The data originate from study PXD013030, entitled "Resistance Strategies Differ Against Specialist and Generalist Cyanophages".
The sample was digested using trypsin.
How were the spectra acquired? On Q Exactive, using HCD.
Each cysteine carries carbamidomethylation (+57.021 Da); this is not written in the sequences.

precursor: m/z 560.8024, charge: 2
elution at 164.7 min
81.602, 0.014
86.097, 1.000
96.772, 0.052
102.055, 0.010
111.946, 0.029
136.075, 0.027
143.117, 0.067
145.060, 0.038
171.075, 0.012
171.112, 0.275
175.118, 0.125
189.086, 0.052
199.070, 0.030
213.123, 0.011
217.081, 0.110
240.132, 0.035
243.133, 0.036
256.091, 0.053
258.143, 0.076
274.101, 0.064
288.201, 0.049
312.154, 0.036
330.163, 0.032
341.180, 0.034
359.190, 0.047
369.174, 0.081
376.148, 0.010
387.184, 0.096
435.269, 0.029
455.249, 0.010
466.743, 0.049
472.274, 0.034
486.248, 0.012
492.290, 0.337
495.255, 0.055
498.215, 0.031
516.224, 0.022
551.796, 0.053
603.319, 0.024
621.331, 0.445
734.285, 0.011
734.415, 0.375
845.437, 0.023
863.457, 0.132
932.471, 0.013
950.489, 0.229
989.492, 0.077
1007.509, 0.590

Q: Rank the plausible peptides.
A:
1. IGTDLEGFIR	secure

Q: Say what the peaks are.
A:
mz,ion
86.097,Imm-L/I
102.055,Imm-E
143.117,a2
171.112,b2
175.118,y1
189.086,internal TD-28
199.070,internal TD-18
217.081,internal TD
243.133,internal LE
256.091,internal GTD-18
274.101,internal GTD
288.201,y2
312.154,internal TDL-18
330.163,internal TDL
359.190,a4
369.174,b4-18
387.184,b4
435.269,y3
466.743,y8-18(2+)
492.290,y4
495.255,y9-18(2+)
551.796,parent-18(2+)
603.319,y5-18
621.331,y5
734.415,y6
932.471,y8-18
950.489,y8
989.492,y9-18
1007.509,y9

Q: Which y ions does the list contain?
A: y1, y2, y3, y4, y5, y6, y8 and y9.

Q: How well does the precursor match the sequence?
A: Taking 560.8035 as the calculated m/z, the error equals -1.9 ppm.

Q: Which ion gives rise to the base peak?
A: For m/z 86.097, the assignment is Imm-L/I: the immonium ion of leucine or isoleucine.

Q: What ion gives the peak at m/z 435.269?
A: m/z 435.269 represents y3, namely the last 3 residues (FIR), charge 1+.